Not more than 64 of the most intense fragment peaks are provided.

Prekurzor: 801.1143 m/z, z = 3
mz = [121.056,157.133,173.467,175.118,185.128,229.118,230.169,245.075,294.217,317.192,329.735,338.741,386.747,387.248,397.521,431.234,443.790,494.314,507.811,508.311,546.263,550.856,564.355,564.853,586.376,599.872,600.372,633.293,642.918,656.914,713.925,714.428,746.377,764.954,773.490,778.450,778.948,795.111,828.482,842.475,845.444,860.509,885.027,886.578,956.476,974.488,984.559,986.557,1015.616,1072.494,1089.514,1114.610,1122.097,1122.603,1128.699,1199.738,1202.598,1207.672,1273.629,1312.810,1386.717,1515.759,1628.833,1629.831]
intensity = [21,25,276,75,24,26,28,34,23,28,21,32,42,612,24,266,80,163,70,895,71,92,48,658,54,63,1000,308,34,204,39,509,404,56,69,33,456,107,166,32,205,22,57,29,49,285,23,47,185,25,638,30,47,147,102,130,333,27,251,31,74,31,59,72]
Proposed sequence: [+229.1629]-K[+229.1629]ADLEIAIDEVLSDNAAR (very high, 99%)
PTMs: a TMT 6/10/11-plex tag on the N-terminus and a TMT 6/10/11-plex tag on K1 | Molecular formula: C98[13C]8H179N25[15N]2O35 | Theoretical neutral mass: 2400.3266 Da | Precursor error: -2.3 ppm | Explained intensity: 86% | Bonds covered: 16 of 17 | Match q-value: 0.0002 | Protein: Uncharacterized protein (CTHT_0062310, G0SE39) | Protein's organism: Chaetomium thermophilum | Stretches of unproven order: none
Assigned peaks: 600.37 b7 2+; 508.31 b5 2+; 564.85 b6 2+; 1089.51 y10; 387.25 b3 2+; 714.43 b9 2+; 778.95 b10 2+; 746.38 y7; 1202.60 y11; 633.29 y6; 974.49 y9; 431.23 y4; 1273.63 y12; 845.44 y8; 656.91 b8 2+; 1015.62 b5; 828.48 b11 2+; 1199.74 b7; 795.11 precursor-H2O 3+; 1128.70 b6; 443.79 b4 2+; 175.12 y1; 1386.72 y13; 1629.83 y15 13C; 546.26 y5; 773.49 b3; 1628.83 y15; 885.03 b12 2+; 956.48 y9-H2O; 245.08 DE internal; 1515.76 y14; 1312.81 b8; 886.58 b4; 230.17 tag ion; 317.19 y3; 229.12 DL internal; 157.13 IA-CO internal; 1072.49 y10-NH3; 185.13 IA internal; 294.22 b1 2+; 329.74 b2 2+

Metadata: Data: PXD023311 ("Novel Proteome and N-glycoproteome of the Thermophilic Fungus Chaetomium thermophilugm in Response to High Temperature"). Sample organism: Thermochaetoides thermophila. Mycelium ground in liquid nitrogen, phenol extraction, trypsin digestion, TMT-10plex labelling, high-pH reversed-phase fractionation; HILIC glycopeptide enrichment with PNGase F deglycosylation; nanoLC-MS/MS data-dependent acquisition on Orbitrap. Sample details: strain: CGMCC 3.17990; material: mycelium; medium: CCM medium; time: 3 days growth; temperature: 30, 50 and 55 °C mixed in one TMT set; fraction: 14. Proteins were subjected to digestion with trypsin. Peptides were fragmented with HCD and the spectra were recorded on Q Exactive Plus.